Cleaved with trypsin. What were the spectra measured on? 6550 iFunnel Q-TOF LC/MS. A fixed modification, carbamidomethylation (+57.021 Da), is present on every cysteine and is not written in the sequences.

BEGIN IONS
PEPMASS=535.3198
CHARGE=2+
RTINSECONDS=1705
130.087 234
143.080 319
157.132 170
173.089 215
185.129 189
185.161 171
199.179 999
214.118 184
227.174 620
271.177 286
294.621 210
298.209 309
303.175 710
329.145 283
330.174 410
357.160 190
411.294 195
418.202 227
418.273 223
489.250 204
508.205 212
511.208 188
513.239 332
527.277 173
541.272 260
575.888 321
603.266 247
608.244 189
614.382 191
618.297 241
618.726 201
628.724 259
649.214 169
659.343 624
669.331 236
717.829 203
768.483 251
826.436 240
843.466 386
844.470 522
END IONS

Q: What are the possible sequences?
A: LLALQLDQR (prob. 99%)

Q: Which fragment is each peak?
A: internal LA-CO = 157.132 | internal LA = 185.129 | a2 = 199.179 | b2 = 227.174 | b3 = 298.209 | y2 = 303.175 | y5++ = 330.174 | b4 = 411.294 | y3 = 418.202 | y5 = 659.343 | y7-NH3 = 826.436 | y7 = 843.466

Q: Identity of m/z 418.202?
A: At m/z 418.202: y3, corresponding to the last 3 residues (DQR), charge 1+.